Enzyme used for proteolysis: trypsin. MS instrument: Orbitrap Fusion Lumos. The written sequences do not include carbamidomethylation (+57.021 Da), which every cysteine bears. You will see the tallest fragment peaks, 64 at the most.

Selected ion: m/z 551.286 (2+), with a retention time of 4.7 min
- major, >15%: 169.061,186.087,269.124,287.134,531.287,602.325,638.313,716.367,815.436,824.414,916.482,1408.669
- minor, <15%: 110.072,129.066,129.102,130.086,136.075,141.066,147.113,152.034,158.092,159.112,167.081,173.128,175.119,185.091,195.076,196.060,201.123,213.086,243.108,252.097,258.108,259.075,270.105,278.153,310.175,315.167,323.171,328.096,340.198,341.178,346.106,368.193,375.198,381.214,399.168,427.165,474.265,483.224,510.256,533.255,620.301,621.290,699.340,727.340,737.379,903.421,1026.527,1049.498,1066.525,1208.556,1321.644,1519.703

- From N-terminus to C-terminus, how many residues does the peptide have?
  Its length is 11 residues.

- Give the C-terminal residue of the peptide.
  Arginine (R)

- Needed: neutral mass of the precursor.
  1100.557 Da, found by subtracting 1.00728 from the m/z and multiplying the difference by 2.

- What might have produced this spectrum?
  - GQTVNAGVAER (confident)

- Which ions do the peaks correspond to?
  175.119 is y_1 | 375.198 is y_3 | 474.265 is y_4 | 531.287 is y_5 | 602.325 is y_6 | 716.367 is y_7 | 815.436 is y_8 | 916.482 is y_9 | 186.087 is b_2 | 287.134 is b_3 | 699.340 is y_7-NH3 | 1026.527 is y_10-H2O | 169.061 is b_2-NH3 | 269.124 is b_3-H2O | 270.105 is b_3-NH3 | 368.193 is b_4-H2O | 158.092 is a_2 | 129.066 is int(AG) | 173.128 is int(TV-CO) | 201.123 is int(TV) | 243.108 is int(NAG) | 315.167 is int(TVN)

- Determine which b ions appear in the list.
  b2 and b3.

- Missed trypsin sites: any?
  None present.

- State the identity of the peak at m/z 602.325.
  Ion: y_6. m/z: 602.325. Corresponds to the last 6 residues (AGVAER), charge 1+.

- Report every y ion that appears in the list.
  y1, y3, y4, y5, y6, y7, y8 and y9.